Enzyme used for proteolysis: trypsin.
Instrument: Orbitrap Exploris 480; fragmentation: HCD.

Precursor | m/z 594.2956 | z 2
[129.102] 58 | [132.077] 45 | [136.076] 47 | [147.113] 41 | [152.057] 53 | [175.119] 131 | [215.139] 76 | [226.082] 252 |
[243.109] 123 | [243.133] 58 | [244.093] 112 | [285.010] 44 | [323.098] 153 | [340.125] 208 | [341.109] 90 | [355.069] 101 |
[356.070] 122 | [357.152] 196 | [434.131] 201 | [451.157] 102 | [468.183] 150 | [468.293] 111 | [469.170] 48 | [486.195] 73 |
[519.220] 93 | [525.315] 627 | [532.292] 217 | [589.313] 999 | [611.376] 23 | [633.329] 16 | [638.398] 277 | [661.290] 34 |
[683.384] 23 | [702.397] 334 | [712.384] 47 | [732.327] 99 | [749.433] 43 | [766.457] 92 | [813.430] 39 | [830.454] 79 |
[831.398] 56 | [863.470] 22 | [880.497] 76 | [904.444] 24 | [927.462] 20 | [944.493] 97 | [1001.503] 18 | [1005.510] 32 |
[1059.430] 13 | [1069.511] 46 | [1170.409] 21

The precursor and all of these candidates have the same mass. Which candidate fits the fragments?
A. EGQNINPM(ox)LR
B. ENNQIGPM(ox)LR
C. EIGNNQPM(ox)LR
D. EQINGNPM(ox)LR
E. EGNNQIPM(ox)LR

Choose B, ENNQIGPM(ox)LR. How many b and y ions match? 3 for A, 8 for B, 3 for C, 2 for D and 3 for E.

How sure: very strong
Annotated peaks: 175.119 y1; 532.292 y4; 589.313 y5; 702.397 y6; 830.454 y7; 944.493 y8; 244.093 b2; 486.195 b4; 468.293 y4-CH4SO; 525.315 y5-CH4SO; 638.398 y6-CH4SO; 766.457 y7-CH4SO; 813.430 y7-NH3; 880.497 y8-CH4SO; 226.082 b2-H2O; 340.125 b3-H2O; 341.109 b3-NH3; 468.183 b4-H2O; 469.170 b4-NH3; 243.109 int(NQ); 357.152 int(NNQ)